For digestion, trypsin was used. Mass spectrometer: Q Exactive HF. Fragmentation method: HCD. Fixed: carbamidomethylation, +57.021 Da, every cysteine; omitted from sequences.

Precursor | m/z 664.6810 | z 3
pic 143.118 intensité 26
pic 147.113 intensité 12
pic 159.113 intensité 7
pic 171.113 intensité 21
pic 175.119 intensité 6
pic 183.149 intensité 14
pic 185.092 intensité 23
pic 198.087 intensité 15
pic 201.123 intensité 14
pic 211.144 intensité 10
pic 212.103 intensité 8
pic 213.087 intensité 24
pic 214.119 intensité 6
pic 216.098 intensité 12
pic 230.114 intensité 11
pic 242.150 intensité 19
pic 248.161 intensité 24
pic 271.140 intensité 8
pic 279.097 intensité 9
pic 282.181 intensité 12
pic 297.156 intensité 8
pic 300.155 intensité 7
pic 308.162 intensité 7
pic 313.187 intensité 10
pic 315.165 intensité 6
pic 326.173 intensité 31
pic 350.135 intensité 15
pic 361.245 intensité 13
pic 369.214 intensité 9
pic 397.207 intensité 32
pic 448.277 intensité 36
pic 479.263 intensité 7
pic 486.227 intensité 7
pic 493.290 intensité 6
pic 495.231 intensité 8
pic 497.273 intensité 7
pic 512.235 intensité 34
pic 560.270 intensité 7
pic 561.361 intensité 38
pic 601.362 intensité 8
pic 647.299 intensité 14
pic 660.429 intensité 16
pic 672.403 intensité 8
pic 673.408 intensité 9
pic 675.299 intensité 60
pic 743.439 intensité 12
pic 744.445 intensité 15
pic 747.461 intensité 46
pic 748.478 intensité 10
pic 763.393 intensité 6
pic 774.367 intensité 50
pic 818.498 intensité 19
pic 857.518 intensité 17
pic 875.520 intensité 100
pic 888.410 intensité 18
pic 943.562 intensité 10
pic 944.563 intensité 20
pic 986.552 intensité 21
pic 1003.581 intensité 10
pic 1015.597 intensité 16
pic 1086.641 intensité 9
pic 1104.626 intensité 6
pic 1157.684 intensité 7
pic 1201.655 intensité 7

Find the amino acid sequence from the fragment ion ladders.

The precursor m/z of 664.6810 at charge 3+ translates to a neutral mass of 1991.021 Da.

y series, C-terminal residue first, counted from water plus a proton (19.018):
y1 147.113: +128.095 = K
y2 248.161: +101.048 = T
y3 361.245: +113.084 = L/I
y4 448.277: +87.032 = S
y5 561.361: +113.084 = L/I
y6 660.429: +99.068 = V
y7 747.461: +87.032 = S
y8 818.498: +71.037 = A
y9 875.520: +57.022 = G
y10 1003.581: +128.061 = Q
y11 1104.626: +101.045 = T
The gap from the last y ion to the whole peptide (MH+) is 887.40, which corresponds to a gap, not read here

Reading from the N-terminal end, the b series starts at a proton (1.007):
b2 213.087: +212.080 = possibly D + P (order not shown)
b3 326.173: +113.086 = L/I
b4 397.207: +71.034 = A
b5 512.235: +115.028 = D
b6 675.299: +163.064 = Y
b7 774.367: +99.068 = V
b8 888.410: +114.043 = N

Sequence with mass gaps: {212.080}LADYVNTQGASVLSLTK. L = Leu or Ile.

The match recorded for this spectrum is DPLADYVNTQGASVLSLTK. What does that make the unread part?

The gap of 212.080 is DP, calculated 212.080.
Peptide mass: 1991.021 Da (calculated).

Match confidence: firm
Marked peaks: 147.113 y1+, 248.161 y2+, 361.245 y3+, 448.277 y4+, 561.361 y5+, 660.429 y6+, 747.461 y7+, 818.498 y8+, 875.520 y9+, 1003.581 y10+, 1104.626 y11+, 213.087 b2+, 326.173 b3+, 397.207 b4+, 512.235 b5+, 675.299 b6+, 774.367 b7+, 888.410 b8+, 986.552 y10-NH3+, 493.290 y10-H2O++, 308.162 b3-H2O+, 185.092 a2+, 369.214 a4+, 647.299 a6+, 183.149 internal PL-CO, 198.087 internal NT-H2O, 201.123 internal LS, 211.144 internal PL, 212.103 internal TQ-H2O, 214.119 internal VN, 216.098 internal NT, 230.114 internal TQ, 279.097 internal DY, 282.181 internal PLA, 297.156 internal VNT-H2O, 300.155 internal LAD, 315.165 internal VNT, 350.135 internal ADY, 560.270 internal PLADY